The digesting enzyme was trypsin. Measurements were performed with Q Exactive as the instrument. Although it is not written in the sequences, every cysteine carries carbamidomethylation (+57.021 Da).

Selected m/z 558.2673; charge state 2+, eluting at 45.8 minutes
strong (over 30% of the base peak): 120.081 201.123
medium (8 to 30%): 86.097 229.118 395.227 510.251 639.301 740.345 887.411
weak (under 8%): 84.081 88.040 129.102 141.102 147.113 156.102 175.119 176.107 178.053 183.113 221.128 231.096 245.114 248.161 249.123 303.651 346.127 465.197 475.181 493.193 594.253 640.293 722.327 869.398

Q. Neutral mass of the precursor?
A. With 1.00728 as the proton mass, (m/z − 1.00728) × 2 = 1114.520 Da.

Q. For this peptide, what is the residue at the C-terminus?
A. The residue is lysine (K).

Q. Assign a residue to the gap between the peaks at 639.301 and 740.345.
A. The interval measures 101.044 and matches threonine (T), residue mass 101.048.

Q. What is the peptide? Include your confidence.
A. DLFTEDFTK
Est. probability: 99%

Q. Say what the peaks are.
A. {"84.081": "imm K-NH3", "86.097": "imm L/I", "88.040": "a1+", "120.081": "imm F", "129.102": "y1-H2O+", "147.113": "y1+", "201.123": "a2+", "221.128": "int FT-CO", "229.118": "b2+", "231.096": "int TE", "248.161": "y2+", "249.123": "int FT", "346.127": "int TED", "395.227": "y3+", "493.193": "int FTED", "510.251": "y4+", "639.301": "y5+", "722.327": "y6-H2O+", "740.345": "y6+", "869.398": "y7-H2O+", "887.411": "y7+"}

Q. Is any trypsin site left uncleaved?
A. None.

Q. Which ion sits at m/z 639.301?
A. The peak at m/z 639.301 is assigned to y5+, which represents the last 5 residues (EDFTK), charge 1+.